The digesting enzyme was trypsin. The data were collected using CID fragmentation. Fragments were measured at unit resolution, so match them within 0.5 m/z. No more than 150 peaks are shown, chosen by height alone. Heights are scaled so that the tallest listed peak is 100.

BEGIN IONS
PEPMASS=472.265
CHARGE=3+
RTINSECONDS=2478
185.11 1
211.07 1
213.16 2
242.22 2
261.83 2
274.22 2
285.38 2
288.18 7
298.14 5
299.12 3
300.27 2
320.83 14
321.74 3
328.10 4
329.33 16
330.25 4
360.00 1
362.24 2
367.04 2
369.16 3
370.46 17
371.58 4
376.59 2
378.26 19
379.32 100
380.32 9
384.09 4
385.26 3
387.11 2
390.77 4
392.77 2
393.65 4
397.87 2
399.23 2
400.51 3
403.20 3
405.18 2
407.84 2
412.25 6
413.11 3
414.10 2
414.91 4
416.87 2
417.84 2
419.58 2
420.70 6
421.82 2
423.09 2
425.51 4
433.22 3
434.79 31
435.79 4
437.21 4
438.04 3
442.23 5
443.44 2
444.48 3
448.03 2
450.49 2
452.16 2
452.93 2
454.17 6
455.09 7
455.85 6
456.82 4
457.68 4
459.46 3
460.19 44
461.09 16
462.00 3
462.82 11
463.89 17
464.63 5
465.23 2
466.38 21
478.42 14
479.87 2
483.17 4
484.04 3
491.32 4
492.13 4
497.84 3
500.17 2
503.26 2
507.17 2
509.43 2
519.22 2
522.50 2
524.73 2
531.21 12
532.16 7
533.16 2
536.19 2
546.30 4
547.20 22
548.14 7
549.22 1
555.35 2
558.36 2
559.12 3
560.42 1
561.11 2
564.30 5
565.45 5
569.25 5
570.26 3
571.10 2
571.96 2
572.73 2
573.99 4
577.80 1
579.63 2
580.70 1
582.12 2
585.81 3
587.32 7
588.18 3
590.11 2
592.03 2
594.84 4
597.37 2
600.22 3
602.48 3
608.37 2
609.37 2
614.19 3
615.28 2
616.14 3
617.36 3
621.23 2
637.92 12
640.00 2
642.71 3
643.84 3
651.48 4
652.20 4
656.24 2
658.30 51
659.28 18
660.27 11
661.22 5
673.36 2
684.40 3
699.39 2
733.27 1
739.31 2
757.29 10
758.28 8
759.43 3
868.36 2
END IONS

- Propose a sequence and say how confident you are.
  * RVIMSAPLSGDLR (firm)

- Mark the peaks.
  379.32 y7++ | 658.30 b6 | 460.19 y4 | 434.79 b8++ | 547.20 y5 | 466.38 precursor-H2O+++ | 378.26 b7++ | 659.28 b6 iso1 | 461.09 y4 iso1 | 478.42 b9++ | 320.83 b6-H2O++ | 757.29 y7 | 587.32 b5 | 288.18 y2 | 548.14 y5 iso1 | 403.20 y3 | 588.18 b5 iso1 | 868.36 b8

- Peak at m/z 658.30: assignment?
  m/z 658.30 = b6; the first 6 residues (RVIMSA), charge 1+.

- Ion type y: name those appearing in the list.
  y2, y3, y4, y5 and y7.